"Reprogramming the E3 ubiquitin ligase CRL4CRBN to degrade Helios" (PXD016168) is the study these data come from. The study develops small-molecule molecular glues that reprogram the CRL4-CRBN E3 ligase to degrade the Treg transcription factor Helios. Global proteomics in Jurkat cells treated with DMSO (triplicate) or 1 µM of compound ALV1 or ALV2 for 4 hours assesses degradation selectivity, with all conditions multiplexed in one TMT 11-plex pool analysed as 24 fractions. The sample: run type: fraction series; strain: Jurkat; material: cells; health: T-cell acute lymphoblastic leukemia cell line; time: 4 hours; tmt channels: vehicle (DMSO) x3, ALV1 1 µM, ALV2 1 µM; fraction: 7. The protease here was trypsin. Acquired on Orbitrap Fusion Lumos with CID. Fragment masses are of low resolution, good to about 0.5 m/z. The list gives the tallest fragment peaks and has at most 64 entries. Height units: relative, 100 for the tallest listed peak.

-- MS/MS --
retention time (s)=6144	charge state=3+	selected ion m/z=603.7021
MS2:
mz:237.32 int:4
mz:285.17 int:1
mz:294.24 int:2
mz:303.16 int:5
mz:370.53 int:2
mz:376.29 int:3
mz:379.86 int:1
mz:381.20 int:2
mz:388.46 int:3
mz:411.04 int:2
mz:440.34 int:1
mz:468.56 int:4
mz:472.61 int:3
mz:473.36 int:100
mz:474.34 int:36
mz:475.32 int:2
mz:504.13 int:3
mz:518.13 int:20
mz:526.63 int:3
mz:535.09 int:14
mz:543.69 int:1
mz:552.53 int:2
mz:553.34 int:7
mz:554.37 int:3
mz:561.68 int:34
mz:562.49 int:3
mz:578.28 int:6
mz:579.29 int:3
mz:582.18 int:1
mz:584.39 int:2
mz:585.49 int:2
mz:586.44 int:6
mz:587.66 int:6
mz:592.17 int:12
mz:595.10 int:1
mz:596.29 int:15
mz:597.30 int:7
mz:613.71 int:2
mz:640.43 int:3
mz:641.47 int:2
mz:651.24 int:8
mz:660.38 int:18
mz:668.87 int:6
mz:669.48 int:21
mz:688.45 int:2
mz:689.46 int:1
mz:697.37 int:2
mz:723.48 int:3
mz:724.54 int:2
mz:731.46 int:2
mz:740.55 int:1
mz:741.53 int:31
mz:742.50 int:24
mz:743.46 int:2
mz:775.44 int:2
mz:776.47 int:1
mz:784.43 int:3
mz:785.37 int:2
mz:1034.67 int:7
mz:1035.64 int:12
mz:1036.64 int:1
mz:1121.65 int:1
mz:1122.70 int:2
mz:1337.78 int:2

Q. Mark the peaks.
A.
ion	m/z
y1 +K[TMT6plex]	376.29
y2 +P	473.36
y2++	237.32
y5++ +SSQ	388.46
y8++ +PPV	535.09
b2 +[TMT6plex]-PL	440.34
b3 +I	553.34
b4 +S	640.43
b5 +T	741.53
b7++ +PP	468.56
b8 +V	1034.67
b8++	518.13
b9 +S	1121.65
b9++	561.68
b11++ +SQ	668.87
y3-NH3	584.39
b5-H2O	723.48
b9-H2O++	552.53
b10-H2O++ or b10-NH3++	596.29
b11-H2O++ or b11-NH3++	660.38
y2 M+1	474.34
b3 M+1	554.37

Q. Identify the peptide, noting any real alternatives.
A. [TMT6plex]-PLISTPPVSSQPK[TMT6plex]
How sure: 0.99

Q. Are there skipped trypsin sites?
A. Missed sites: 0.

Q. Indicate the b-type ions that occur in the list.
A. b2, b3, b4, b5, b7, b8, b9 and b11.

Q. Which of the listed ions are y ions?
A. y1, y2, y5 and y8.